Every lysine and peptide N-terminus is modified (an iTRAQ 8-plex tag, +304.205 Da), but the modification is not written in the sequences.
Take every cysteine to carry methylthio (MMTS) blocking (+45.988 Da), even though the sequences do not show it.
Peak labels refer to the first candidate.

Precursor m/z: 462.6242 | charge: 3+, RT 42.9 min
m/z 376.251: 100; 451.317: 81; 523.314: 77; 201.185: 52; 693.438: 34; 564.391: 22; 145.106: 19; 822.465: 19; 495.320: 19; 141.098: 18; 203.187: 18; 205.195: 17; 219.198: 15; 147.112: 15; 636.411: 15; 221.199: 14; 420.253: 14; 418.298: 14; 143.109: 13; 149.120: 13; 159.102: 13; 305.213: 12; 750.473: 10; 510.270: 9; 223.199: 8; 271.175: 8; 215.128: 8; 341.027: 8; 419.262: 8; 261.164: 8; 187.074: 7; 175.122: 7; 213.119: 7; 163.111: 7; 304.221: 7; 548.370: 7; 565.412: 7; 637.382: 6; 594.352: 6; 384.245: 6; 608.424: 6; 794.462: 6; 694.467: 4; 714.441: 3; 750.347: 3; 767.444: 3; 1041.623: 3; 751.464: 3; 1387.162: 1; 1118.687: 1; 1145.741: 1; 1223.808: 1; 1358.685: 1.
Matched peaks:
intact tag 305.213
b1 376.251
y1 451.317
a2 495.320
b2 523.314
y2 564.391
b3 636.411
y3 693.438
y4 750.473
b5 822.465
Potential peptides:
1. AFLGELK (prob. 0.99)
Elemental formula: C51[13C]14H108N14[15N]2O16 | Error: -2.3 ppm | Protein match: DNA-dependent protein kinase catalytic subunit (PRKDC, P78527) | Observed mass: 1384.851 Da | Order not shown by the fragments: none

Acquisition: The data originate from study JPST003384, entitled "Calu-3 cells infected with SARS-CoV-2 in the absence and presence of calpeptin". The sample analysed here came from Homo sapiens. Sample details: strain: Calu-3; material: cells. The digestion used trypsin. Analysis was carried out on TripleTOF 5600.